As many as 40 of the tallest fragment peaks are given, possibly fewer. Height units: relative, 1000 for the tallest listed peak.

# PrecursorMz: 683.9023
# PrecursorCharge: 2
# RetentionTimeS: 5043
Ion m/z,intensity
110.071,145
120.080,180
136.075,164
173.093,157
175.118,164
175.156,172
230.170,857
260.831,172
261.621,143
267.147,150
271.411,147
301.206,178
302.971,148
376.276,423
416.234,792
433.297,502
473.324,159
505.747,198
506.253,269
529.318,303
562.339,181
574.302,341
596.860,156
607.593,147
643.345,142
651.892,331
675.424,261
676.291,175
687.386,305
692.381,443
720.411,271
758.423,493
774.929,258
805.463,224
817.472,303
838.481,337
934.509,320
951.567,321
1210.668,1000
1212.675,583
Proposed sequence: (tmt)-ADLYLEGK(tmt)
Confidence in the match: firm
Modified residues: a TMT 6/10/11-plex tag on the N-terminus and a TMT 6/10/11-plex tag on K8; Molecular formula: C57[13C]8H105N11[15N]2O18; Share of listed intensity explained: 44%; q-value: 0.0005; Protein's organism: Felis catus
Fragment ions:
136.075	Y immonium
230.170	whole tag
301.206	b1
376.276	y1
416.234	b2
433.297	y2
529.318	b3
562.339	y3
675.424	y4
692.381	b4
805.463	b5
838.481	y5
934.509	b6
951.567	y6

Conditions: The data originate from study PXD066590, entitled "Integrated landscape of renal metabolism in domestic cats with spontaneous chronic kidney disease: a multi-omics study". The sample under study is from Felis catus. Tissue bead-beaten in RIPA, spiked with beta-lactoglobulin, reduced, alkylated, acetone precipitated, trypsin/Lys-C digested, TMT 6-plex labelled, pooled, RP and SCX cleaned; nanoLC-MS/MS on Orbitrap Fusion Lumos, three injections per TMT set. Experimental condition: material: kidney medulla. Protease for the digest: trypsin. Which instrument? Orbitrap Fusion Lumos.